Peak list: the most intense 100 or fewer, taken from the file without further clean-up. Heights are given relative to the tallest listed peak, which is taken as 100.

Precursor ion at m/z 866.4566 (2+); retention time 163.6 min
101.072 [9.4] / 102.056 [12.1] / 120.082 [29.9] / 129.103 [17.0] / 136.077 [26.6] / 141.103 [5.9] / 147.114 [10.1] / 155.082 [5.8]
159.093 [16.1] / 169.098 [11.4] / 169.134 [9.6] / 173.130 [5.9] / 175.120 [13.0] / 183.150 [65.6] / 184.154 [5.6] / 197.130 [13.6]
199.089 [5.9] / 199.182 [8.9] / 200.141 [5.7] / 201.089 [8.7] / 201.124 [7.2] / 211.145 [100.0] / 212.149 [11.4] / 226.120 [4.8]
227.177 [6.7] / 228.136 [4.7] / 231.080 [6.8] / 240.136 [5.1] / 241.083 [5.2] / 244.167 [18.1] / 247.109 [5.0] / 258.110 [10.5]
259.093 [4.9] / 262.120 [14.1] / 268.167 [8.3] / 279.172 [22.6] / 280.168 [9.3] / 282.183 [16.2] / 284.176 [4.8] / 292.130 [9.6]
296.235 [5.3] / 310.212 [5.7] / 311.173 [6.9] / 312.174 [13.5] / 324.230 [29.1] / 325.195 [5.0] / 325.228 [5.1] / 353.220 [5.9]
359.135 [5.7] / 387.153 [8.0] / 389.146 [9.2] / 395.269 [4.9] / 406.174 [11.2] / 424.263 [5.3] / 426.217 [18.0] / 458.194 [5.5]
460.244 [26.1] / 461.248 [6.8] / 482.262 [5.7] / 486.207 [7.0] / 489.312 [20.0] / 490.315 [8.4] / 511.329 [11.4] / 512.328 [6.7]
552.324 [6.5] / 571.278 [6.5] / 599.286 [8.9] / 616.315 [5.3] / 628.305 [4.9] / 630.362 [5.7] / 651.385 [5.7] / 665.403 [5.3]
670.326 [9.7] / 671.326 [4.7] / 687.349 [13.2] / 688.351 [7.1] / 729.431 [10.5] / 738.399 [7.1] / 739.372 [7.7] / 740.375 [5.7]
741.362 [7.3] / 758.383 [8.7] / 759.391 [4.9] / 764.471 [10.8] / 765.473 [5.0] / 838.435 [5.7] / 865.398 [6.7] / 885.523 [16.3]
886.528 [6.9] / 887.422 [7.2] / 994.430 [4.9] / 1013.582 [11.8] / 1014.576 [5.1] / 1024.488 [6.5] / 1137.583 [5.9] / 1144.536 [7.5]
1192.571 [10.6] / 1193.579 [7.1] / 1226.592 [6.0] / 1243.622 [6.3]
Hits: {"QYNPLAAEEQVPLIF": 0.99}
Monoisotopic mass: 1730.8879 Da
Error: +6.2 ppm
Bonds covered: 9 of 14
Protein match: ATP synthase subunit alpha (ATP1, A0A1D8PDC4)
Location: 470-484
Species: Candida albicans
Peak identities:
101.072 a1
102.056 E immonium
120.082 F immonium
136.077 Y immonium
279.172 y2
282.183 internal PLA
292.130 b2
310.212 internal VPL
324.230 internal PLI
353.220 internal PLAA
387.153 internal EEQ
389.146 b3-17
406.174 b3
482.262 internal PLAAE
486.207 b4-17
489.312 y4
490.315 y4 isotope
599.286 b5-17
616.315 b5
670.326 b6-17
671.326 b6-17 isotope
687.349 b6
688.351 b6 isotope
741.362 b7-17
758.383 b7
759.391 b7 isotope
887.422 b8
1144.536 b10
1226.592 b11-17
1243.622 b11

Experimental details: Species of origin: Candida albicans. Recorded for this sample: material: isolated mitochondria; extract: FASP trypsin digest. Protein digestion was performed with trypsin. Which instrument and fragmentation? LTQ Orbitrap Elite and HCD.